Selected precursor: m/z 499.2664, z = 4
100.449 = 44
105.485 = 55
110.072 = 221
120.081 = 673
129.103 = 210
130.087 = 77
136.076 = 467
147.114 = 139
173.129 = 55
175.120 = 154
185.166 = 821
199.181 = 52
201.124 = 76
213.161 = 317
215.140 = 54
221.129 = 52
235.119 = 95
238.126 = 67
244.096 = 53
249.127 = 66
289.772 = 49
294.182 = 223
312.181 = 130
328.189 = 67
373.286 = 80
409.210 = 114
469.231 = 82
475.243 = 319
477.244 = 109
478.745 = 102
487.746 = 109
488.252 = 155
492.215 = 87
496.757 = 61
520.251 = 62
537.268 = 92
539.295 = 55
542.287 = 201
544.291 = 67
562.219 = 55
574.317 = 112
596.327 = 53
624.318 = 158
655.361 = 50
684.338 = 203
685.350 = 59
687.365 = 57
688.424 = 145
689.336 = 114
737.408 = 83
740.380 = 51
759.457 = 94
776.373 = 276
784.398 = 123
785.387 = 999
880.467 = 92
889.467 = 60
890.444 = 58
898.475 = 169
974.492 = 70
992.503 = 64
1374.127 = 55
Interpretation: PHLGHLYSSLLSDVYHR
Reliability: very high, 99%
Modified residues: none
Calculated mass: 1993.0170 Da
Precursor mass error: +9.8 ppm
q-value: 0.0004
Protein's organism: Saccharomyces cerevisiae
Residues the ladder does not order: P1-H2, L3-H5, Y7-S9
Assignments:
175.120,y1 +R
312.181,y2 +H
475.243,y3 +Y
238.126,y3 2+
574.317,y4 +V
689.336,y5 +D
776.373,y6 +S
889.467,y7 +L
880.467,y15 2+
235.119,b2 +PH
542.287,b5 +LGH
328.189,b6 2+ +L
992.503,b9 +YSS
496.757,b9 2+
974.492,b9-H2O
487.746,b9-H2O 2+
544.291,b10-H2O 2+
110.072,imm. H
136.076,imm. Y

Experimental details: Biological source: Saccharomyces cerevisiae. Experimental condition: material: mitochondria; genotype: wild type; method: Orbitrap Exploris 480, DDA positive mode. Proteins were cut into peptides with trypsin. The data were collected using HCD fragmentation.